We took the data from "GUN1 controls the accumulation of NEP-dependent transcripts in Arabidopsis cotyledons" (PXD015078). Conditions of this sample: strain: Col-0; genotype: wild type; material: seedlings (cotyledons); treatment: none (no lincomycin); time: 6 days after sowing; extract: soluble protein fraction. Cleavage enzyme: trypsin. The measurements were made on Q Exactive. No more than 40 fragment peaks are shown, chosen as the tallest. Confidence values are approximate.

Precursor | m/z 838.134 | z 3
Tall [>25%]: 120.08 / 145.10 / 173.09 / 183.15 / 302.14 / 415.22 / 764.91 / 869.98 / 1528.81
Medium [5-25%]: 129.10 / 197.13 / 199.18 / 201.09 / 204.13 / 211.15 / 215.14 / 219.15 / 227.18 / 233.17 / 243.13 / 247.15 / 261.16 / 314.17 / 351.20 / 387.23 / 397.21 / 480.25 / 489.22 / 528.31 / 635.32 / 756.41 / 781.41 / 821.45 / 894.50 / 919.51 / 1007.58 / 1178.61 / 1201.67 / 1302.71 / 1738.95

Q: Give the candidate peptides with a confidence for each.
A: TAELIFVPLPETGHLLSTIEFGK
Certainty: high, 99%
Other candidates: -

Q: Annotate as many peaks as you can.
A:
y14^2+	764.91
b3	302.14
b2	173.09
b4	415.22
y16^2+	869.98
y14	1528.81
imm F	120.08
internal PL-CO	183.15
a2	145.10
y3	351.20
internal EL	243.13
internal IF	261.16
internal PL	211.15
y2	204.13
y8	894.50
y7	781.41
internal TI	215.14
y16	1738.95
internal FV-CO	219.15
internal VP	197.13
internal LI	227.18
y4	480.25
b4-H2O	397.21
a4	387.23
y1-H2O	129.10
internal FV	247.15
y9	1007.58
y17^2+	919.51
internal AEL	314.17
y11	1201.67
internal IF-CO	233.17
internal PETGHL	635.32
internal LI-CO	199.18
b5	528.31
internal AE	201.09
y12	1302.71
y15^2+	821.45